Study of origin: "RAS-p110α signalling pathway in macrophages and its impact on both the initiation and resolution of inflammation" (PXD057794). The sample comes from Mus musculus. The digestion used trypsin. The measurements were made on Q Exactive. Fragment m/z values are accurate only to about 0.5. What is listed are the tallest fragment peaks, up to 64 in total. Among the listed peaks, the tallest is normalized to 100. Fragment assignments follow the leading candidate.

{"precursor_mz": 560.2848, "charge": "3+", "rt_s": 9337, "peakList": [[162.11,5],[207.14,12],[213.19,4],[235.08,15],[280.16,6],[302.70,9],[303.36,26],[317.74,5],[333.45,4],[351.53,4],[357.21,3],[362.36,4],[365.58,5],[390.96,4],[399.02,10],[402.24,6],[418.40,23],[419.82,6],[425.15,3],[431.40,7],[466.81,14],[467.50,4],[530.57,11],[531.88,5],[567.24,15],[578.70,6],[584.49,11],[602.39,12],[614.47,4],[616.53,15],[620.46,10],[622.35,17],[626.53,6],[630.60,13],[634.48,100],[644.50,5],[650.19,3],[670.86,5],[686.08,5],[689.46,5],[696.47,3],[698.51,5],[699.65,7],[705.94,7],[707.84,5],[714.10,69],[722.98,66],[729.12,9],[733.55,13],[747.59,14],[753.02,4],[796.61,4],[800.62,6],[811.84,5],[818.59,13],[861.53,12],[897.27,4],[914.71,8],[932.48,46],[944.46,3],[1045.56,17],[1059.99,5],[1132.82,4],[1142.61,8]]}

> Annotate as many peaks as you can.
207.14 a2, 235.08 b2, 303.36 y2, 402.24 b5-H2O, 418.40 y3, 431.40 b9++, 466.81 b10++, 530.57 y9++, 567.24 b12++, 602.39 b7-H2O, 616.53 y5-H2O, 620.46 b7, 630.60 y11++, 634.48 y5, 714.10 y14-H2O++, 722.98 y14++, 733.55 b8, 747.59 y6, 753.02 b15++, 796.61 y15++, 800.62 y7-H2O, 818.59 y7, 861.53 b9, 914.71 b10-H2O, 932.48 b10, 1045.56 b11, 1132.82 b12

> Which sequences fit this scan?
#1 SFGGATVLQALSEDQR 99%

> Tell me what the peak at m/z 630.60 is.
m/z 630.60 is labelled y11++, which refers to the last 11 residues (TVLQALSEDQR), charge 2+.

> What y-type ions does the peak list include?
y2, y3, y5, y6, y7, y9, y11, y14 and y15.